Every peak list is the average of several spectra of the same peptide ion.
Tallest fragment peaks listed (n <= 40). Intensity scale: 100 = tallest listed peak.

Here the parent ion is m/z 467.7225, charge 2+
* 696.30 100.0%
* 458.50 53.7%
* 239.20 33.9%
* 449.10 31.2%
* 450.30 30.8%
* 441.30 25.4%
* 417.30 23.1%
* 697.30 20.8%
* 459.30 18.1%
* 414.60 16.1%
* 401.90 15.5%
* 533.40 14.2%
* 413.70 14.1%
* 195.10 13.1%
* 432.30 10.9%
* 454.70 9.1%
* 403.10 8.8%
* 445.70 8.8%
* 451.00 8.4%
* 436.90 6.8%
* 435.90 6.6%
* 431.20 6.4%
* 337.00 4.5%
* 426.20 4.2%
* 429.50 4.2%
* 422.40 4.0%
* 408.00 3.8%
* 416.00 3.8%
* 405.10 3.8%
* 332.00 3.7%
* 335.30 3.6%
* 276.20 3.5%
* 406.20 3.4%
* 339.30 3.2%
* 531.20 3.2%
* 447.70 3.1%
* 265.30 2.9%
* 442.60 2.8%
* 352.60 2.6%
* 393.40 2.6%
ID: THYEQTR
Certainty: highly likely, 95%
PTMs: none; Formula: C39H59N13O14; Theoretical neutral mass: 933.4304 Da; Cleavages seen: 5 of 6; From protein: Glutamate synthase [NADH] (glt1, Q9C102); Position in protein: 904-910; Organism: Schizosaccharomyces pombe
Fragment ions: 276.20: y2 | 533.40: y4 | 696.30: y5 | 417.30: y6++ | 239.20: b2 | 531.20: b4 | 458.50: prec-H2O++ | 697.30: y5 M+1

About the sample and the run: Sample source (organism): Schizosaccharomyces pombe. MS2 fragmentation method: CID. Fragment masses are of low resolution, good to about 0.5 m/z.